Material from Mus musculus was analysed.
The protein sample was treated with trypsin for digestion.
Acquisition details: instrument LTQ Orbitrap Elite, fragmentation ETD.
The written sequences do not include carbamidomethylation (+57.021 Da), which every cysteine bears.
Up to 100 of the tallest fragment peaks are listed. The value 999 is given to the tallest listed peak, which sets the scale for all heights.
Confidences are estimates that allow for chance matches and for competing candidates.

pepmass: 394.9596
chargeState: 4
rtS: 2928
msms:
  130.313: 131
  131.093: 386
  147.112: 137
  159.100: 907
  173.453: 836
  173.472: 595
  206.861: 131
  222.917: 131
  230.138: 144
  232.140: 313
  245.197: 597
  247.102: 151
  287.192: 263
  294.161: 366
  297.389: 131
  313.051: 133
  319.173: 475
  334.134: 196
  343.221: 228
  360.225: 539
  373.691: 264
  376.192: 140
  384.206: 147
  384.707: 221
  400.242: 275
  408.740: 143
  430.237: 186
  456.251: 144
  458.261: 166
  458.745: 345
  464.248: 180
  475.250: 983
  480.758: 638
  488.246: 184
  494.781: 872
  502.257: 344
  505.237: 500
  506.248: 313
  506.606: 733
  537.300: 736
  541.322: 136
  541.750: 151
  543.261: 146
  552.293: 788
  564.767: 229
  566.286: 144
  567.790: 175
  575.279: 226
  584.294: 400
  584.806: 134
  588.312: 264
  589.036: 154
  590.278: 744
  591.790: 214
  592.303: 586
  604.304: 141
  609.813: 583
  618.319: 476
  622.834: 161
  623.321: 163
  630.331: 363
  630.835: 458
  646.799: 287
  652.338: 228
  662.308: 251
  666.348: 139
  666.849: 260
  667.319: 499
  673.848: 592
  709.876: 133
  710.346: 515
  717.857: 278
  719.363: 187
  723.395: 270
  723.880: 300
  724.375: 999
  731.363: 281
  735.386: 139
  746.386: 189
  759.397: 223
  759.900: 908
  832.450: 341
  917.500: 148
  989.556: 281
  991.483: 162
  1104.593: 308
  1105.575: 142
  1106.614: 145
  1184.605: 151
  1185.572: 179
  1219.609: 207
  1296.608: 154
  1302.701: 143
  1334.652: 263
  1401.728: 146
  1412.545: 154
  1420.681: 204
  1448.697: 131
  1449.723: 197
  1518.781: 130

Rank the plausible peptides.
VKDDDRITLEGSTK, probability 99%

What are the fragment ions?
131.093 = z1, 147.112 = y1, 232.140 = z2, 245.197 = c2, 319.173 = z3, 360.225 = c3, 373.691 = c6(2+), 376.192 = z4, 430.237 = c7(2+), 475.250 = c4, 480.758 = c8(2+), 494.781 = z9(2+), 505.237 = z5, 506.248 = z5+1, 537.300 = c9(2+), 552.293 = z10(2+), 590.278 = c5, 609.813 = z11(2+), 618.319 = z6, 630.331 = c11(2+), 630.835 = c11(2+) M+1, 667.319 = z12(2+), 673.848 = c12(2+), 719.363 = z7, 724.375 = c13(2+), 731.363 = z13(2+), 735.386 = y7, 746.386 = c6, 832.450 = z8, 989.556 = z9+1, 1104.593 = z10+1, 1219.609 = z11+1

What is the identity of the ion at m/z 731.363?
That's z13(2+) at m/z 731.363, in other words the last 13 residues (KDDDRITLEGSTK), charge 2+.